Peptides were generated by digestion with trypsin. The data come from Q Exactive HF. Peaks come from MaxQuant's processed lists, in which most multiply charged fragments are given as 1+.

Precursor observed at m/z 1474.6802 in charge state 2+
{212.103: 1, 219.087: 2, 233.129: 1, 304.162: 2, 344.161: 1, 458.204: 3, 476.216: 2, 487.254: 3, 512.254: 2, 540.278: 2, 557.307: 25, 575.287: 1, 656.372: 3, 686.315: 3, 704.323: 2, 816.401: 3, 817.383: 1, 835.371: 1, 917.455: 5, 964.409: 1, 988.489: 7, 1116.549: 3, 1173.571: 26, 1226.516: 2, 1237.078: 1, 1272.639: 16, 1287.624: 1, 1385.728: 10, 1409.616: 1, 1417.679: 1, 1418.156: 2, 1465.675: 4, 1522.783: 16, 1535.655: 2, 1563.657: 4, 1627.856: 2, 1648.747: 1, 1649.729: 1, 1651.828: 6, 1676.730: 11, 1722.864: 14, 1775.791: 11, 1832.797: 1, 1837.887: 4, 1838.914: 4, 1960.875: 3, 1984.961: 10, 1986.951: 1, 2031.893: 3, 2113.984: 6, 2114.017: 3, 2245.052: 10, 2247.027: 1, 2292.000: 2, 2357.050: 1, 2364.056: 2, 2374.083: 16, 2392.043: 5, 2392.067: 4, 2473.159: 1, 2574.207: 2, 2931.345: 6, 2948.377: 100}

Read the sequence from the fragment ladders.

Precursor record: m/z 1474.6802 | charge 2+ | neutral mass 2947.346 Da.

y ions in order from the C-terminus, measured from water plus a proton (19.018):
y2 304.162: +285.144 = possibly E + R, or V + W (order not shown)
y? 557.307: +253.145 = possibly P + R (order not shown)
y? 656.372: +99.065 = V
y? 816.401: +160.029 = C(+57.02)
y? 917.455: +101.054 = T
y? 988.489: +71.034 = A
y? 1116.549: +128.060 = Q
y? 1173.571: +57.022 = G
y? 1272.639: +99.068 = V
y? 1385.728: +113.089 = L/I
y? 1522.783: +137.055 = H
y? 1651.828: +129.045 = E
y? 1722.864: +71.036 = A
y? 1837.887: +115.023 = D
y? 1984.961: +147.074 = F
y? 2113.984: +129.023 = E
y? 2374.083: +260.099 = possibly E + M, or P + Y (order not shown)
y? 2473.159: +99.076 = V
y? 2574.207: +101.048 = T
From the end of the y ladder to the whole peptide (MH+): 374.15 = a gap (residues unknown)

The b series goes from the N-terminus, and its starting value is a proton (1.007):
b? 212.103: +211.096 = possibly N + P (order not shown)
b? 476.216: +264.113 = possibly T + Y (order not shown)
b? 575.287: +99.071 = V
b? 704.323: +129.036 = E
b? 835.371: +131.048 = M
b? 964.409: +129.038 = E
b? 1226.516: +262.107 = possibly D + F (order not shown)
b? 1563.657: +337.141 = a gap (residues unknown)
b? 1676.730: +113.073 = L/I
b? 1775.791: +99.061 = V
b? 1832.797: +57.006 = G
b? 1960.875: +128.078 = Q
b? 2031.893: +71.018 = A

Joining the ladders at b 212.103 and y 2574.207: 163.05 = Y

So far the sequence reads [211.096 Da]YTVEMEFDAEHLVGQATC(+57.02)V[253.145 Da][285.144 Da], with masses in place of the unread parts. L is written for L/I.

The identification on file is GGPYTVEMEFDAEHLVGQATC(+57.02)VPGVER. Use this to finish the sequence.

- GGP: calculated 211.096, observed 211.096
- PGV: calculated 253.143, observed 253.145
- ER: calculated 285.144, observed 285.144
Peptide mass: 2947.348 Da (calculated).

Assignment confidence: 0.99
Peak assignments: b3 212.10; y2 304.16; b5-18 458.20; b5 476.22; y5-17 540.28; y5 557.31; b6 575.29; y6 656.37; b7-18 686.32; b7 704.32; y7 816.40; b8 835.37; y8 917.46; b9 964.41; y9 988.49; y10 1116.55; y11 1173.57; b11 1226.52; y22(2+) 1237.08; y12 1272.64; y23(2+) 1287.62; y13 1385.73; y25(2+) 1417.68; p-18(2+) 1465.68; y14 1522.78; a14 1535.66; b14 1563.66; y15 1651.83; b15 1676.73; y16 1722.86; b16 1775.79; b17 1832.80; y17 1837.89; b18 1960.88; y18 1984.96; b19 2031.89; y19 2113.98; y20 2245.05; y21-17 2357.05; a22 2364.06; y21 2374.08; b22 2392.07; y22 2473.16; y23 2574.21; p 2948.38